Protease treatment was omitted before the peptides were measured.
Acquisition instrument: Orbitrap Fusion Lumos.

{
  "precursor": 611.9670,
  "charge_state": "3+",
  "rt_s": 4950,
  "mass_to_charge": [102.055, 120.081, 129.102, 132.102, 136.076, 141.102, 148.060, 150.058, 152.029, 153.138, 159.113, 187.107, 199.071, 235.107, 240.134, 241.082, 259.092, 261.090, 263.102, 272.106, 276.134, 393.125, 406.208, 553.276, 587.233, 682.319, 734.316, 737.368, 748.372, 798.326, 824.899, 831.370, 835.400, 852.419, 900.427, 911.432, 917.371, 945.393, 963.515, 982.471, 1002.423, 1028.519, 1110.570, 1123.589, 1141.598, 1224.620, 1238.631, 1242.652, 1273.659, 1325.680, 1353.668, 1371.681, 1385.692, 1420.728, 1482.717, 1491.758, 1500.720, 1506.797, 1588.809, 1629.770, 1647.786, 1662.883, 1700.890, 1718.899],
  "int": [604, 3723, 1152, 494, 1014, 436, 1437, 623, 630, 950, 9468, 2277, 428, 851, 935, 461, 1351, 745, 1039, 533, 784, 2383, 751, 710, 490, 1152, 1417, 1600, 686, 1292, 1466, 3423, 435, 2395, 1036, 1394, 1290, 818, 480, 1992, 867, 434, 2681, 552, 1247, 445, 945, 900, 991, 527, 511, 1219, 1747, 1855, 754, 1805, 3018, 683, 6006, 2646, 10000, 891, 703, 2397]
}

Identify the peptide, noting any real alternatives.
SVFDFQKAYKLTEEE (very strong)

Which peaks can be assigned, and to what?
{"y1": 148.06, "y6": 748.37, "y7": 911.43, "y8": 982.47, "y9": 1110.57, "y10": 1238.63, "y11": 1385.69, "y12": 1500.72, "y13": 1647.79, "b2": 187.11, "b7": 852.42, "y2-H2O": 259.09, "y12-H2O": 1482.72, "y13-H2O": 1629.77, "b7-NH3": 835.40, "a2": 159.11, "internal AY": 235.11, "internal FD": 263.10, "internal FQ": 276.13, "Imm-E": 102.06, "Imm-F": 120.08, "Imm-Y": 136.08}

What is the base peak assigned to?
m/z 1647.786 is labelled y13, which refers to the last 13 residues (FDFQKAYKLTEEE), charge 1+.